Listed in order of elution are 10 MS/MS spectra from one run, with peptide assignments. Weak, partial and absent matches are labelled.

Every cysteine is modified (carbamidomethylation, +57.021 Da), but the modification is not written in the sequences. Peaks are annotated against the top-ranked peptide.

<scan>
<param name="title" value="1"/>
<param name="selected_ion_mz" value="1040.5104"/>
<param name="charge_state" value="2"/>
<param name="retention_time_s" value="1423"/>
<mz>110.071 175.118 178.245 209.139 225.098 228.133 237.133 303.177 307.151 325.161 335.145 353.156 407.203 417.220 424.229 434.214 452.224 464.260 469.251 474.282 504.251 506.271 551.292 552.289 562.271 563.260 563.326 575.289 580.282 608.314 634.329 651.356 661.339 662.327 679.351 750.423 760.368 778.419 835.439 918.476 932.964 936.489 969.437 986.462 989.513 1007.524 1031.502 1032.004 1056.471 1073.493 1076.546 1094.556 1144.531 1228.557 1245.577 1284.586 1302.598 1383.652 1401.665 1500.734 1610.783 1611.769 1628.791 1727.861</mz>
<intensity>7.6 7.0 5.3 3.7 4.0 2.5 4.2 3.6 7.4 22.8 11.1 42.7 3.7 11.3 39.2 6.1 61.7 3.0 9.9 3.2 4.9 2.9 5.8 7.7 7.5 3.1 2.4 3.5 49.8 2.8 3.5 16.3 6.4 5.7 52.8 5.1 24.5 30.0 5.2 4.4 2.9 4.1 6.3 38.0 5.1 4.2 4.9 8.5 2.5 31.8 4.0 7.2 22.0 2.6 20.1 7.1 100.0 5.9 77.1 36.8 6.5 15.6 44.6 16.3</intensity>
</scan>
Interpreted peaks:
imm. H: 110.071
y1: 175.118
internal HV-CO: 209.139
internal SH: 225.098
internal VQ: 228.133
internal HV: 237.133
y2: 303.177
a4: 325.161
b4-H2O: 335.145
b4: 353.156
y3: 417.220
a5: 424.229
b5-H2O: 434.214
b5: 452.224
internal HVQV: 464.260
y4: 504.251
a6: 552.289
b6-H2O: 562.271
b6-NH3: 563.260
y5: 575.289
b6: 580.282
a7: 651.356
b7-H2O: 661.339
b7-NH3: 662.327
b7: 679.351
a8: 750.423
y8: 760.368
b8: 778.419
b9: 835.439
b10-H2O: 918.476
y19++: 932.964
b10: 936.489
y10-NH3: 969.437
y10: 986.462
b11-H2O: 989.513
b11: 1007.524
p-H2O++: 1031.502
p-NH3++: 1032.004
y11-NH3: 1056.471
y11: 1073.493
b12-H2O: 1076.546
b12: 1094.556
y12: 1144.531
y13-NH3: 1228.557
y13: 1245.577
y14-H2O: 1284.586
y14: 1302.598
y15-H2O: 1383.652
y15: 1401.665
y16: 1500.734
y17-H2O: 1610.783
y17-NH3: 1611.769
y17: 1628.791
y18: 1727.861
Peptide: AGSHVQVVGTASPEGGAASNQR
Chance of being right: 75%
Alternative assignments: other 25%

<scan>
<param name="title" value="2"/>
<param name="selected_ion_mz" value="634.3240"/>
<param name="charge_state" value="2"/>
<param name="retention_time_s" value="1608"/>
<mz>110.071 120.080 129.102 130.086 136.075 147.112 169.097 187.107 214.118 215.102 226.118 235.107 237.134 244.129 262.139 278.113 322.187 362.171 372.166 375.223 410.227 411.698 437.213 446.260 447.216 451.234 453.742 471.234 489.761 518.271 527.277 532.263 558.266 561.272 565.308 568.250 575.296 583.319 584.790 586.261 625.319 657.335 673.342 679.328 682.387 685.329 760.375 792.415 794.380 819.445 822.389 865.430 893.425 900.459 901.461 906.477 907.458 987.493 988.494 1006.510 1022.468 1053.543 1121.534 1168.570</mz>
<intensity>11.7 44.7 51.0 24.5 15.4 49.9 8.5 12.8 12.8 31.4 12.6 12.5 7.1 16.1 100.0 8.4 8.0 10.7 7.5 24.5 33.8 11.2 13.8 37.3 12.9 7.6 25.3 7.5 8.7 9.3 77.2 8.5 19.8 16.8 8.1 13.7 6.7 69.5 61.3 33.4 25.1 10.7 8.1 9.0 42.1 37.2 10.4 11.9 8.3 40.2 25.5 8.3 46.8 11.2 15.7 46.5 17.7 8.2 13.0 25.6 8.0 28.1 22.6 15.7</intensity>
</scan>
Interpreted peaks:
imm. H: 110.071
imm. F: 120.080
y1-H2O: 129.102
y1-NH3: 130.086
y1: 147.112
a2: 187.107
b2: 215.102
internal FS: 235.107
internal HV: 237.134
y2-H2O: 244.129
y2: 262.139
internal HAI: 322.187
b3: 362.171
internal FSH: 372.166
y3: 375.223
y7++: 410.227
b7++: 411.698
internal HAID: 437.213
y4: 446.260
b8++: 447.216
y8++: 453.742
internal FSHV: 471.234
y9-H2O++: 518.271
y9++: 527.277
a5: 558.266
b10++: 561.272
y5-H2O: 565.308
b5-H2O: 568.250
y5: 583.319
y10++: 584.790
b5: 586.261
p-H2O++: 625.319
a6: 657.335
y6: 682.387
b6: 685.329
y7: 819.445
b7: 822.389
a8: 865.430
b8: 893.425
y8: 906.477
b9-H2O: 988.494
b9: 1006.510
y9: 1053.543
b10: 1121.534
y10: 1168.570
Peptide: VN(deam)FSHVHAIDK
Chance of being right: 99%
Alternative assignments: none
Error: -1.8 ppm

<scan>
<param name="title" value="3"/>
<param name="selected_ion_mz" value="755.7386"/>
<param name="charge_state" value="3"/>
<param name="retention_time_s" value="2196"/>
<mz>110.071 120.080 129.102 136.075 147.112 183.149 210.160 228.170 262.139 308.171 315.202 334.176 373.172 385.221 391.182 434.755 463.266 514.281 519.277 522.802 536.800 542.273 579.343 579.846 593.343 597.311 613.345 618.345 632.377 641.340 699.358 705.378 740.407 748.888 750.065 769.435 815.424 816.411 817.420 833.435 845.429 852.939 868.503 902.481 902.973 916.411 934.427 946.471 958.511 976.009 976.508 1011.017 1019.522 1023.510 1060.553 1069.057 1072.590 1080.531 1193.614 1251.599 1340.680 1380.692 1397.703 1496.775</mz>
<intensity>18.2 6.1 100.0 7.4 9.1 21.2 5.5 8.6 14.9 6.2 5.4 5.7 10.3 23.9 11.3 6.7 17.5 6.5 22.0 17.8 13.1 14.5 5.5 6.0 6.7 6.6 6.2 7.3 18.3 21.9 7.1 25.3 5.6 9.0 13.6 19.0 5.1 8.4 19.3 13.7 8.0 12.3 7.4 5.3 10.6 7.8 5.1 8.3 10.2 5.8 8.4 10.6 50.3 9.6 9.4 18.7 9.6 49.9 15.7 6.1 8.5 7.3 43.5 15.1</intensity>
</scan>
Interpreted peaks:
imm. H: 110.071
imm. F: 120.080
y1-H2O: 129.102
y1: 147.112
b2-H2O: 210.160
b2: 228.170
y2: 262.139
internal VAH: 308.171
b3: 315.202
internal VSF: 334.176
y3-H2O: 373.172
b7++: 385.221
y3: 391.182
b8++: 434.755
b9++: 463.266
y4: 519.277
b10++: 536.800
b11++: 593.343
y10++: 597.311
b12-NH3++: 613.345
y5: 618.345
b6: 632.377
y12++: 699.358
y6: 705.378
y13++: 748.888
p-NH3+++: 750.065
b7: 769.435
y7-H2O: 815.424
y7-NH3: 816.411
y14++: 817.420
y7: 833.435
y15++: 852.939
b8: 868.503
y16++: 902.481
y17++: 976.009
y17++ M+1: 976.508
y18-NH3++: 1011.017
y18++: 1019.522
y8: 1023.510
y19-NH3++: 1060.553
y19++: 1069.057
b10: 1072.590
y9: 1080.531
y10: 1193.614
y11: 1340.680
y12: 1397.703
y13: 1496.775
Peptide: KVSFVAHVGFLGW(kyn)QSVKEDK
Chance of being right: 90%
Alternative assignments: none
Error: -0.6 ppm

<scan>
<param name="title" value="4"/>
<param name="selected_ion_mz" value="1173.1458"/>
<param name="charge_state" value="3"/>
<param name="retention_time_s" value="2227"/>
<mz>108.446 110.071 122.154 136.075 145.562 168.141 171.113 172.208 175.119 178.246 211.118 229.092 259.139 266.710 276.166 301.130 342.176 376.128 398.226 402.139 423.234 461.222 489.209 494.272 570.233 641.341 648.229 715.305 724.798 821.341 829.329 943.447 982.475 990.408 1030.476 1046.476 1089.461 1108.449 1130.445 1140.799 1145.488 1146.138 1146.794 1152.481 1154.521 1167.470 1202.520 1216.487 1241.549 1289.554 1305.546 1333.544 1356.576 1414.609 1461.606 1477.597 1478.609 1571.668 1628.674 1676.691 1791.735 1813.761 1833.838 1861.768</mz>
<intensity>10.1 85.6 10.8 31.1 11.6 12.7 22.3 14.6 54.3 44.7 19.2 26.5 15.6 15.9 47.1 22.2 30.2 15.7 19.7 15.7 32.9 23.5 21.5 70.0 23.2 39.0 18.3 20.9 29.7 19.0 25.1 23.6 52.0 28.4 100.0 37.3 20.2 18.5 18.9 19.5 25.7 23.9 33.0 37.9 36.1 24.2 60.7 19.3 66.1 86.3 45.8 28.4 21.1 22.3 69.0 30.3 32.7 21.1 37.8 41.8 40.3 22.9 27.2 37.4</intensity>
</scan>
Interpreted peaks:
imm. H: 110.071
imm. Y: 136.075
b2: 171.113
y1: 175.119
internal GGN: 229.092
y2-NH3: 259.139
y2: 276.166
internal HY: 301.130
b4: 342.176
internal NM(ox)N: 376.128
y3: 423.234
b5: 489.209
y4: 494.272
y5: 641.341
b14++: 821.341
y8: 943.447
b9: 990.408
y9: 1030.476
y22-NH3++: 1130.445
y11: 1202.520
y12: 1289.554
b13-CH4SO: 1414.609
y14: 1461.606
b13: 1478.609
Peptide: IGGNM(ox)NYSHYSTHYANGGN(deam)GDSGDSGNMFAFTR as its M+1 isotope
Chance of being right: 65%
Alternative assignments: IGGNM(ox)NYSHYSTHYAN(deam)GGNGDSGDSGNMFAFTR as its M+1 isotope 25%
Protein: SusC/RagA family protein (CUB97_06180, A0A2M8M9J5)

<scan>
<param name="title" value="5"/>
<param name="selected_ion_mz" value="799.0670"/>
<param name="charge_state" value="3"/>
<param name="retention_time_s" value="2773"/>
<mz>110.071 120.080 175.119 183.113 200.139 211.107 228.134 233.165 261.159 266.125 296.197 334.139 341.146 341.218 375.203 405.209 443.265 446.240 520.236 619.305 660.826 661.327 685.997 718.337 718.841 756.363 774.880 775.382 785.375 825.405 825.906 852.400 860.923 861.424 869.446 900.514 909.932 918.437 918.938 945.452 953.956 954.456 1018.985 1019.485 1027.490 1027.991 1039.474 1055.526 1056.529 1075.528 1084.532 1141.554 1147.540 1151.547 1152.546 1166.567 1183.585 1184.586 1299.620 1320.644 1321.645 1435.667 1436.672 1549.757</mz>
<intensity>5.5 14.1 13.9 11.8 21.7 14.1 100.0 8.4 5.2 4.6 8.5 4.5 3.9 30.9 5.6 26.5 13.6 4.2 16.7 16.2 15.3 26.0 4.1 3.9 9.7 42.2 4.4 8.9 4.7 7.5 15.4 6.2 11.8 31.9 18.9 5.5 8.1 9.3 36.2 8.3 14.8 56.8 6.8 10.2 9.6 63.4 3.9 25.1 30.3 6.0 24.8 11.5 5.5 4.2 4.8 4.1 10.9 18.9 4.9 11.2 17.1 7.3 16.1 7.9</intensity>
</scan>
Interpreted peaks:
imm. H: 110.071
imm. F: 120.080
y1: 175.119
a2: 200.139
b2-NH3: 211.107
b2: 228.134
internal LF-CO: 233.165
internal LF: 261.159
internal HQ: 266.125
internal FAD: 334.139
b3: 341.218
internal NLF: 375.203
y3: 405.209
internal NLFA: 446.240
y4: 520.236
y5: 619.305
y10++: 660.826
b12-H2O++: 661.327
y11++: 718.337
y11++ M+1: 718.841
y6: 756.363
y12++: 774.880
y12++ M+1: 775.382
y13++: 825.405
y13++ M+1: 825.906
y14++: 860.923
y14++ M+1: 861.424
y7: 869.446
y15++: 918.437
y15++ M+1: 918.938
y16++: 953.956
y16++ M+1: 954.456
y17-NH3++: 1018.985
y17-NH3++ M+1: 1019.485
y17++: 1027.490
y17++ M+1: 1027.991
y8: 1055.526
b10-H2O: 1056.529
y9-NH3: 1166.567
y9: 1183.585
y9 M+1: 1184.586
y10: 1320.644
b12-H2O: 1321.645
y11: 1435.667
y11 M+1: 1436.672
Peptide: INLFADATLDHQWIHVDTER as its M+1 isotope
Chance of being right: 99%
Alternative assignments: none

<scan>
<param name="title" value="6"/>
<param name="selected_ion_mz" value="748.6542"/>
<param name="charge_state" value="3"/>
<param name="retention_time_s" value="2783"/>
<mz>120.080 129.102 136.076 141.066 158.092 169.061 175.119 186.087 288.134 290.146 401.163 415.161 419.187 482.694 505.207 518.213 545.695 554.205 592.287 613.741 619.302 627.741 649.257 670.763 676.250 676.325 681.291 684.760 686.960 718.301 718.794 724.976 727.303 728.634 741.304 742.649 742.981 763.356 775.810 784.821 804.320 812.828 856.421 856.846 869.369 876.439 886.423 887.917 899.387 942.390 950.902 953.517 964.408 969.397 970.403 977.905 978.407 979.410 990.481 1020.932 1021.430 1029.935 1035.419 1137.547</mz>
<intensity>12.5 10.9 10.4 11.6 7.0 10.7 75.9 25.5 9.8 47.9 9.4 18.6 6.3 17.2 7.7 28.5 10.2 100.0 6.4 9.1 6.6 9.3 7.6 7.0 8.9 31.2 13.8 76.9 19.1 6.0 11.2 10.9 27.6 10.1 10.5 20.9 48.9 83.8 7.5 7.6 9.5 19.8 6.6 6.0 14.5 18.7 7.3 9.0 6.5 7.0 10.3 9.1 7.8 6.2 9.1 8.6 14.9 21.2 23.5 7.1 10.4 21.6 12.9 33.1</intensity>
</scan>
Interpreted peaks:
imm. F: 120.080
imm. Y: 136.076
a2: 158.092
b2-NH3: 169.061
y1: 175.119
b2: 186.087
y2: 290.146
y3: 419.187
y5: 619.302
y6: 676.325
y18+++: 686.960
y19+++: 724.976
y12++: 727.303
p-H2O+++: 742.649
p-NH3+++: 742.981
y7: 763.356
y13-NH3++: 775.810
y14-NH3++: 804.320
y14++: 812.828
y15++: 869.369
y8: 876.439
y16-NH3++: 942.390
y16++: 950.902
y17-H2O++: 970.403
y17++: 979.410
y9: 990.481
y18-H2O++: 1020.932
y18-NH3++: 1021.430
y18++: 1029.935
y10: 1137.547
Peptide: ANTGYIGNYDFNISGSIEDR with a calcium ion in place of two protons (+37.947 Da); the site is not settled
Chance of being right: 90%
Alternative assignments: none

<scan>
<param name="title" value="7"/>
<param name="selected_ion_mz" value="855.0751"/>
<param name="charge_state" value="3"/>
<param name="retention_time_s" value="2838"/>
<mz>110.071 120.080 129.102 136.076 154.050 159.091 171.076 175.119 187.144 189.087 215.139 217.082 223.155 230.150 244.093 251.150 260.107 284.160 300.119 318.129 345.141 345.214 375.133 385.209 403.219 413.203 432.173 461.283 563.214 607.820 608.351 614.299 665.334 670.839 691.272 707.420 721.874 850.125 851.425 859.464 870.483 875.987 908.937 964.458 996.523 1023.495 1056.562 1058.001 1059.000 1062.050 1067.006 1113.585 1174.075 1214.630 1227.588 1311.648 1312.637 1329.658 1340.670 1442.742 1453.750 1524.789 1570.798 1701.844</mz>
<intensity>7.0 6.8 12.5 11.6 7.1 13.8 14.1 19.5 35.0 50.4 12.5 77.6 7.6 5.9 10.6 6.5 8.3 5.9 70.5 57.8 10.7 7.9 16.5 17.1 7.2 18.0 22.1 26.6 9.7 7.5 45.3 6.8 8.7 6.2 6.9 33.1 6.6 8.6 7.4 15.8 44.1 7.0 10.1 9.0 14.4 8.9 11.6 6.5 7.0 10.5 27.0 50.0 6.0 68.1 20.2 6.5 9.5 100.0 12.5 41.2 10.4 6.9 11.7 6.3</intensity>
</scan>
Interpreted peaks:
imm. F: 120.080
imm. Y: 136.076
imm. W: 159.091
y1: 175.119
internal TI-CO: 187.144
a2: 189.087
internal TI: 215.139
b2: 217.082
internal TK: 230.150
internal QD: 244.093
internal MQ: 260.107
b3-H2O: 300.119
b3: 318.129
internal TQD: 345.141
internal QDM: 375.133
internal TIST: 403.219
b4-H2O: 413.203
internal STQD: 432.173
y4: 461.283
y10++: 607.820
y5: 608.351
y11++: 665.334
y6: 707.420
y12++: 721.874
y14++: 851.425
y7: 870.483
y15++: 908.937
y16-NH3++: 964.458
y17++: 1023.495
y8: 1056.562
y18-H2O++: 1058.001
y18++: 1067.006
y9: 1113.585
y20++: 1174.075
y10: 1214.630
y11-H2O: 1311.648
y11-NH3: 1312.637
y11: 1329.658
y12: 1442.742
y13: 1570.798
y14: 1701.844
Peptide: SETISTQDMQLN(deam)TGWYVFGTKR
Chance of being right: 99%
Alternative assignments: none
Error: -1.0 ppm

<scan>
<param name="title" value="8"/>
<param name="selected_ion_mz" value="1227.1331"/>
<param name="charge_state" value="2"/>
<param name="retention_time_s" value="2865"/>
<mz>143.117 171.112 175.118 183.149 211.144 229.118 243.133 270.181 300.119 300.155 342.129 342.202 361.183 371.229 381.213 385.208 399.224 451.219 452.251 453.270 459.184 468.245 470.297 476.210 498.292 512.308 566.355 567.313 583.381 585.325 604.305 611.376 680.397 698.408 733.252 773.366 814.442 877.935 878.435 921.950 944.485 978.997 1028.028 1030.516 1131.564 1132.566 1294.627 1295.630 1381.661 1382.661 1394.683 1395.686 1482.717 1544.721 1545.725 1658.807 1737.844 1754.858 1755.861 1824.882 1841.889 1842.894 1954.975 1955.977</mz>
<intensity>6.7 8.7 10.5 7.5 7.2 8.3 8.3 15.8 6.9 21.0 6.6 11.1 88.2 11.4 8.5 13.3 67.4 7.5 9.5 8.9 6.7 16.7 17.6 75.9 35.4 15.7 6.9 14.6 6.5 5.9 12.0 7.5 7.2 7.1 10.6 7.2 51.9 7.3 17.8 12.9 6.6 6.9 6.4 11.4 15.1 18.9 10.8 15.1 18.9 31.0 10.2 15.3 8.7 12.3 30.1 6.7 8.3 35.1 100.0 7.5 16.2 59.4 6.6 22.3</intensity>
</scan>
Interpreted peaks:
internal GI-CO: 143.117
internal GI: 171.112
y1: 175.118
internal PI-CO: 183.149
internal PI: 211.144
internal EV: 229.118
internal IE: 243.133
b3: 270.181
internal GIE: 300.155
internal IEV: 342.202
y3: 361.183
a4: 371.229
b4-H2O: 381.213
b4: 399.224
y4-NH3: 459.184
a5: 470.297
y4: 476.210
b5: 498.292
a6: 583.381
y5: 604.305
b6: 611.376
b7-H2O: 680.397
b7: 698.408
y7: 814.442
y15++: 877.935
y15++ M+1: 878.435
y9: 1030.516
y10: 1131.564
y10 M+1: 1132.566
y11: 1294.627
y11 M+1: 1295.630
y12: 1381.661
y12 M+1: 1382.661
y13: 1544.721
y13 M+1: 1545.725
y15-NH3: 1737.844
y15: 1754.858
y15 M+1: 1755.861
y16: 1841.889
y16 M+1: 1842.894
y17: 1954.975
y17 M+1: 1955.977
Peptide: VGIEVLSPIYSYTSEPIKN(deam)GER as its M+1 isotope
Chance of being right: 70%
Alternative assignments: other 30%

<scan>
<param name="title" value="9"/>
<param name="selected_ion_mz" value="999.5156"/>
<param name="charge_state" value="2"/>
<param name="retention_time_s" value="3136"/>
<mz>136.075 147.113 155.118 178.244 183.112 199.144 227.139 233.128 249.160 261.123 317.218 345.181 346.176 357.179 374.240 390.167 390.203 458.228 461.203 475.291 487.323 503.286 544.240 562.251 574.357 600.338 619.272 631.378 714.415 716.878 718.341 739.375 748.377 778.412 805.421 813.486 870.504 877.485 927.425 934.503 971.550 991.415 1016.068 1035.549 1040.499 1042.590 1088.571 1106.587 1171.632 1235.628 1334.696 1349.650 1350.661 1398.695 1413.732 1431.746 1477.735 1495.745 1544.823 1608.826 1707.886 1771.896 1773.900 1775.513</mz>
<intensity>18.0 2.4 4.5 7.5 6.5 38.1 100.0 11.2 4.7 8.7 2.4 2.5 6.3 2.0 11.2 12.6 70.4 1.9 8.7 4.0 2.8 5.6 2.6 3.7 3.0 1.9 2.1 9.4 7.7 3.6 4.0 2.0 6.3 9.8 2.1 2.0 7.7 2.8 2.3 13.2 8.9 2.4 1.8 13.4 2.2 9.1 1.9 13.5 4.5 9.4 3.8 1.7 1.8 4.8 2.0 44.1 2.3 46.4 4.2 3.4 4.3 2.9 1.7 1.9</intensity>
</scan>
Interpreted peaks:
imm. Y: 136.075
y1: 147.113
a2: 199.144
b2: 227.139
internal PY-CO: 233.128
internal PY: 261.123
y3: 317.218
y4: 374.240
internal PYE: 390.167
b3: 390.203
internal PYEA: 461.203
a4: 475.291
y5: 487.323
b4: 503.286
internal PYEAT: 562.251
y6: 574.357
b5: 600.338
internal PYEATG: 619.272
y7: 631.378
y8-CH4SO: 714.415
y15-H2O++: 739.375
y15++: 748.377
y8: 778.412
y9-CH4SO: 813.486
y10-CH4SO: 870.504
y9: 877.485
y10: 934.503
y11-CH4SO: 971.550
y11: 1035.549
y12-CH4SO: 1042.590
y12-H2O: 1088.571
y12: 1106.587
y13-CH4SO: 1171.632
y13: 1235.628
y14-CH4SO: 1334.696
b12-H2O: 1349.650
b12-H2O M+1: 1350.661
y14: 1398.695
y15-CH4SO: 1431.746
y15-H2O: 1477.735
y15: 1495.745
y16-CH4SO: 1544.823
y16: 1608.826
y17-CH4SO: 1707.886
y17: 1771.896
Peptide: (+26)-TVYLPYEATGVM(ox)GSIGGIK
Chance of being right: 85%
Alternative assignments: other 15%
Error: -0.7 ppm

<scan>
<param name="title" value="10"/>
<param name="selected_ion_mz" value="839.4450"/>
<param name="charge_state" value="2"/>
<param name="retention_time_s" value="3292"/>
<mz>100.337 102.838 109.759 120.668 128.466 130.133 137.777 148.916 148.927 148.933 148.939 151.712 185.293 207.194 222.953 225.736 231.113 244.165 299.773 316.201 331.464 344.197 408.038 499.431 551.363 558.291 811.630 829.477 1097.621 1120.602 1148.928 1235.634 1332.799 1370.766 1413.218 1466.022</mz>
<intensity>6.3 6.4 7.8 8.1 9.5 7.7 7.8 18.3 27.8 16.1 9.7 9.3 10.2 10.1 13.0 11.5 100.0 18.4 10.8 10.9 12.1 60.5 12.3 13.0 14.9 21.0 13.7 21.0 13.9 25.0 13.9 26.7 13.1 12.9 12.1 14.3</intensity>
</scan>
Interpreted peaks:
b2: 231.113
y2: 244.165
a3: 316.201
b3: 344.197
b5: 558.291
y8: 829.477
y10: 1120.602
y11: 1235.634
Peptide: (+26)-FGIVDYQGNTILSPK
Chance of being right: 40%
Alternative assignments: other 60%

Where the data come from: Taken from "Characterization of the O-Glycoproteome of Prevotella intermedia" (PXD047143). The sample material stems from Prevotella intermedia ATCC 25611 = DSM 20706. Recorded for this sample: strain: ATCC 25611. Digestion of the proteins employed trypsin. MS/MS acquired on Orbitrap Fusion Lumos.